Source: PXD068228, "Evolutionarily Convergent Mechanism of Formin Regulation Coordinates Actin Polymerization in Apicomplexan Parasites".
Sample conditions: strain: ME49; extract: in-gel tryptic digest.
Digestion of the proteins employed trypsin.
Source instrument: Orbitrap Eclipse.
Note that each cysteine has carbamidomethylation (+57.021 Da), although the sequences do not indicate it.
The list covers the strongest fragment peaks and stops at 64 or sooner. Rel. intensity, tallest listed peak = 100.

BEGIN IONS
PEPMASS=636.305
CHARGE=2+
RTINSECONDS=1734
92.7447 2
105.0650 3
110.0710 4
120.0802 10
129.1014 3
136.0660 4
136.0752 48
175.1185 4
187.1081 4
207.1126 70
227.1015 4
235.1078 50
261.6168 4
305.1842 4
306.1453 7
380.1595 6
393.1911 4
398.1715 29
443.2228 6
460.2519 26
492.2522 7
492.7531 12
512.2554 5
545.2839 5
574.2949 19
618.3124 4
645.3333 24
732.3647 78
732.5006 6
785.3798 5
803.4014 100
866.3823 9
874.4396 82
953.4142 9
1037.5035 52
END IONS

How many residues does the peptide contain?
12 residues.

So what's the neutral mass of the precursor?
The m/z less the proton mass (1.00728), all multiplied by 2, is 1270.595 Da.

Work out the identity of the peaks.
mz,ion
175.1185,y1+
460.2519,y4+
574.2949,y5+
645.3333,y6+
732.3647,y7+
803.4014,y8+
874.4396,y9+
1037.5035,y10+
235.1078,b2+
398.1715,b3+
443.2228,y4-NH3+
380.1595,b3-H2O+
207.1126,a2+
306.1453,YAA internal
120.0802,immonium F
136.0752,immonium Y

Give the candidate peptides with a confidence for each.
SFYAASANPSTR (99%)

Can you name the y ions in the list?
y1, y4, y5, y6, y7, y8, y9 and y10.

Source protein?
Zinc finger (CCCH type) motif-containing protein (TGME49_256820, S8GBL0), residues 395 to 406.

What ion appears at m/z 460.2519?
m/z 460.2519 is assigned as y4+, that is, the last 4 residues (PSTR), charge 1+.

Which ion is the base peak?
The signal at m/z 803.4014 corresponds to y8+, namely the last 8 residues (ASANPSTR), charge 1+.